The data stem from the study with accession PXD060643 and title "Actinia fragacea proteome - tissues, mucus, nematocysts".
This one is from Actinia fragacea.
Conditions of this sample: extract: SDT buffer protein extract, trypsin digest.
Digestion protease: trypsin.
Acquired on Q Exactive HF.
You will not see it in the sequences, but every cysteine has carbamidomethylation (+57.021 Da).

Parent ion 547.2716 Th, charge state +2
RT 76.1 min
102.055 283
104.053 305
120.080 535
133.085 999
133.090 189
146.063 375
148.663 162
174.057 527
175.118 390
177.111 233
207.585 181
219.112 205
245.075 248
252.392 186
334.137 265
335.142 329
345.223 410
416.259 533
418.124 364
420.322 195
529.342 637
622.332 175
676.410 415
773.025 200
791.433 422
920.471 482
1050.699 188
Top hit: [+42.0106]-MEDFLAAVR
Match probability: 99%
Mods: acetylation on the N-terminus
Formula: C48H76N12O15S
Calculated mass: 1092.5274 Da
Mass error: +1.2 ppm
Bonds covered: 7 of 8
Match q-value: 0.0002
From protein: COP9 signalosome complex subunit 3 (LOC116306256, A0A6P8J207)
Location: 1-9
Fragment ions:
529.342  y5
120.080  imm(F)
416.259  y4
174.057  b1
920.471  y8
791.433  y7
676.410  y6
345.223  y3
175.118  y1
146.063  a1
418.124  b3
104.053  imm(M)
102.055  imm(E)
245.075  internal ED